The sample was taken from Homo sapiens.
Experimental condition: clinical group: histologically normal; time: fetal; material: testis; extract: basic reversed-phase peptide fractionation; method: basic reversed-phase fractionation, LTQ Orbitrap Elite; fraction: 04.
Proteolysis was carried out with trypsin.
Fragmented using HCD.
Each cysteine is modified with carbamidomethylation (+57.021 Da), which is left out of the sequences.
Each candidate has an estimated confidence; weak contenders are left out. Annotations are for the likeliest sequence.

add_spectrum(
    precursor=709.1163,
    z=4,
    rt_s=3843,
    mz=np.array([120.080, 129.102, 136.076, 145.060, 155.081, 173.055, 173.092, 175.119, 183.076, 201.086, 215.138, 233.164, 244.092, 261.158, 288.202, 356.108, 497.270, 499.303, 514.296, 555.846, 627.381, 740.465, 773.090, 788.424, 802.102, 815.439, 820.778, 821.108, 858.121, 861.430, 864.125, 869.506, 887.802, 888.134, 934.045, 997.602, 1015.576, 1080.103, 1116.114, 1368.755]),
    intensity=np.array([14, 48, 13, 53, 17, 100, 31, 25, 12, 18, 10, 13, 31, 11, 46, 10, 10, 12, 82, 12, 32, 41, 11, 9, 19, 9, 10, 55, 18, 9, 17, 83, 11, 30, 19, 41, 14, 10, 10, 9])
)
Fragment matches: 175.12 is y1 | 288.20 is y2 | 514.30 is y4 | 627.38 is y5 | 740.47 is y6 | 869.51 is y7 | 997.60 is y8 | 499.30 is y8^2+ | 555.85 is y9^2+ | 934.05 is y15^2+ | 1015.58 is y16^2+ | 1080.10 is y17^2+ | 773.09 is y19^3+ | 802.10 is y20^3+ | 821.11 is y21^3+ | 864.13 is y22^3+ | 887.80 is y23^3+ | 173.06 is b1 | 244.09 is b2 | 497.27 is y4-NH3 | 145.06 is a1 | 173.09 is int. AE-CO | 183.08 is int. AE-H2O | 201.09 is int. AE | 136.08 is immonium Y | 888.13 is y23^3+ isotope
What it could be: {"[Carbamyl]-EAEGSSAEYKKEIEELKELLPEIR": 0.99}
Calculated mass: 2832.4393 Da
Mass error: -1.1 ppm
Share of listed intensity explained: 81%
Bond coverage: 16 of 23
Taxon: Homo sapiens
Order not shown by the fragments: S6-A7, K10-E15, P21-E22